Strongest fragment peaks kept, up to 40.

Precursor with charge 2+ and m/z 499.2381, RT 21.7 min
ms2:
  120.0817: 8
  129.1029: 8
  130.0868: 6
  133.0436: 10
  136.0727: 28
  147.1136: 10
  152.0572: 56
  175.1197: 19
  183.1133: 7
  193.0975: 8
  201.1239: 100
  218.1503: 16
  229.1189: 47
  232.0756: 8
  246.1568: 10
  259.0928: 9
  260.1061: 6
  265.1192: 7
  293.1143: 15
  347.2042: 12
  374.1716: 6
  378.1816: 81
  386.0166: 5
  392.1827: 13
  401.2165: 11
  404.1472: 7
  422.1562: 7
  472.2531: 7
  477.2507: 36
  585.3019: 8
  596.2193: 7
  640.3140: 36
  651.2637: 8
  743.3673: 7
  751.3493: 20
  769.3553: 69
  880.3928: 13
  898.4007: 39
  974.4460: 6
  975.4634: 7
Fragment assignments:
m/z 147.1136: y_1
m/z 218.1503: y_2
m/z 378.1816: y_3
m/z 477.2507: y_4
m/z 640.3140: y_5
m/z 769.3553: y_6
m/z 898.4007: y_7
m/z 229.1189: b_2
m/z 129.1029: y_1-H2O
m/z 130.0868: y_1-NH3
m/z 751.3493: y_6-H2O
m/z 880.3928: y_7-H2O
m/z 201.1239: a_2
m/z 232.0756: C[+57.0215]A internal
m/z 259.0928: EE internal
m/z 260.1061: VC[+57.0215] internal
m/z 265.1192: EY-CO internal
m/z 293.1143: EY internal
m/z 374.1716: EYV-H2O internal
m/z 392.1827: EYV internal
m/z 404.1472: EEY-H2O internal
m/z 422.1562: EEY internal
m/z 133.0436: immonium C(cam)
Suggested sequence: VEEYVC[+57.0215]AK [99%]
Calculated monoisotopic mass: 996.4586 Da | Precursor mass error: +3.0 ppm | Bonds covered: 7 of 7 | Organism: Brucella abortus | Precursor neutral mass: 996.462 Da | Residues whose order the peaks leave open: none

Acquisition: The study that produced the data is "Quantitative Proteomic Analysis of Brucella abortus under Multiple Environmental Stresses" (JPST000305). Material from Brucella abortus was analysed. Proteolysis: trypsin. Acquisition instrument: Q Exactive.